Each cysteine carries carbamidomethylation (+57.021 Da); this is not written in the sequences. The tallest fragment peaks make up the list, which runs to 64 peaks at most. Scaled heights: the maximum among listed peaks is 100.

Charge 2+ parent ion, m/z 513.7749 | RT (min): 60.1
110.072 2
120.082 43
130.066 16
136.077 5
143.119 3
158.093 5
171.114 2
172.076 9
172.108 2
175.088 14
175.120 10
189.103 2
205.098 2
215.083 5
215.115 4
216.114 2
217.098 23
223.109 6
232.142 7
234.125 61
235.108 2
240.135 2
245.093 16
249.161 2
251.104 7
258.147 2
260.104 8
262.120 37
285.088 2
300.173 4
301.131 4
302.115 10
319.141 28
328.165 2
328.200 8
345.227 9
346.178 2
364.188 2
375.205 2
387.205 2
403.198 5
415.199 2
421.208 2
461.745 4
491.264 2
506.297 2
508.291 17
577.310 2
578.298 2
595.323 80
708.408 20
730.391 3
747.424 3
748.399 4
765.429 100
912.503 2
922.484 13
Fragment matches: 175.120 y1 +R, 232.142 y2 +G, 345.227 y3 +L, 508.291 y4 +Y, 595.323 y5 +S, 708.408 y6 +I, 765.429 y7 +G, 912.503 y8 +F, 262.120 b2 +NF, 319.141 b3 +G, 158.093 y1-NH3, 215.115 y2-NH3, 328.200 y3-NH3, 491.264 y4-NH3, 577.310 y5-H2O, 578.298 y5-NH3, 747.424 y7-H2O, 748.399 y7-NH3, 245.093 b2-NH3, 301.131 b3-H2O, 302.115 b3-NH3, 415.199 b4-NH3, 234.125 a2, 143.119 internal GI-CO, 171.114 internal GI, 205.098 internal FG, 223.109 internal SY-CO, 240.135 internal GIS-H2O, 251.104 internal SY, 258.147 internal GIS, 346.178 internal ISY-H2O, 364.188 internal ISY, 421.208 internal GISY, 120.082 immonium F, 136.077 immonium Y
Proposed peptide: NFGISYLGR (confidence 0.99)
PTMs: none
Elemental formula: C47H71N13O13
Intensity explained: 81%
Order taken from the database: none

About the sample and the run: In terms of species, the sample is from Homo sapiens. Protease: trypsin. Fragmentation: HCD.